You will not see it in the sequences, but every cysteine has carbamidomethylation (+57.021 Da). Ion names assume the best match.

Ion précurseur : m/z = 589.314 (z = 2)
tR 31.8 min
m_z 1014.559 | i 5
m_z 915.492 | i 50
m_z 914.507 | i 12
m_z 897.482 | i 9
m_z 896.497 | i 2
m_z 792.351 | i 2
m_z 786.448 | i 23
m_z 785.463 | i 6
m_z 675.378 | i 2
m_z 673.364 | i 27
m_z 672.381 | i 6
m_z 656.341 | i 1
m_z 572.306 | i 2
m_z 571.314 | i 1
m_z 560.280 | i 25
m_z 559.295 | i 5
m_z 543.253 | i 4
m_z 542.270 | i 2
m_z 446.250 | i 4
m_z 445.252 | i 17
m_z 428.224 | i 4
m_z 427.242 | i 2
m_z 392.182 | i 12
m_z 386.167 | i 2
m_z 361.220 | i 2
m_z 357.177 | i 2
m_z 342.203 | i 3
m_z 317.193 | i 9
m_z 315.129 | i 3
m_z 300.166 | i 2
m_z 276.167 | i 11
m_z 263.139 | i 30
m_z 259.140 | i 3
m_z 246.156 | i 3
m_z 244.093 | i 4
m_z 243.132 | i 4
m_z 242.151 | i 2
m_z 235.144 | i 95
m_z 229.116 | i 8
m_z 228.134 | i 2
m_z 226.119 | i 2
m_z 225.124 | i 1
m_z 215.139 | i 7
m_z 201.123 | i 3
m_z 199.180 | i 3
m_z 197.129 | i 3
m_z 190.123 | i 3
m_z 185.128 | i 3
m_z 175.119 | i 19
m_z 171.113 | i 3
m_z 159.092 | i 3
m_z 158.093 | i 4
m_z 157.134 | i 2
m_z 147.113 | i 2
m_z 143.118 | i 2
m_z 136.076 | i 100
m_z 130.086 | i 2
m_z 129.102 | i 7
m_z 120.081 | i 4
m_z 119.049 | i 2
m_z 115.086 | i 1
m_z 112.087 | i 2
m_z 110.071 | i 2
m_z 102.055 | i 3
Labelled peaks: 175.119 y1, 246.156 y2, 317.193 y3, 445.252 y4, 560.280 y5, 673.364 y6, 786.448 y7, 915.492 y8, 1014.559 y9, 263.139 b2, 392.182 b3, 158.093 y1-NH3, 300.166 y3-NH3, 427.242 y4-H2O, 428.224 y4-NH3, 543.253 y5-NH3, 656.341 y6-NH3, 897.482 y8-H2O, 235.144 a2, 215.139 internal-EL-CO, 225.124 internal-EL-H2O, 243.132 internal-EL, 244.093 internal-N(deam)Q, 315.129 internal-N(deam)QA, 342.203 internal-VEL, 357.177 internal-IN(deam)Q, 386.167 internal-N(deam)QAA, 102.055 immonium E, 112.087 immonium R-NH3, 136.076 immonium Y
First choice: YVELIN(deam)QAAR
Est. probability: 99%
Calculated monoisotopic mass: 1176.6139 Da | Explained intensity: 80% | Cleavages seen: 9 of 9 | Observed mass: 1176.613 Da | Stretches of unproven order: none

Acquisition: Species of origin: Homo sapiens. Recorded for this sample: material: ejaculated spermatozoa. Digestion enzyme: trypsin. Precursors were fragmented using HCD.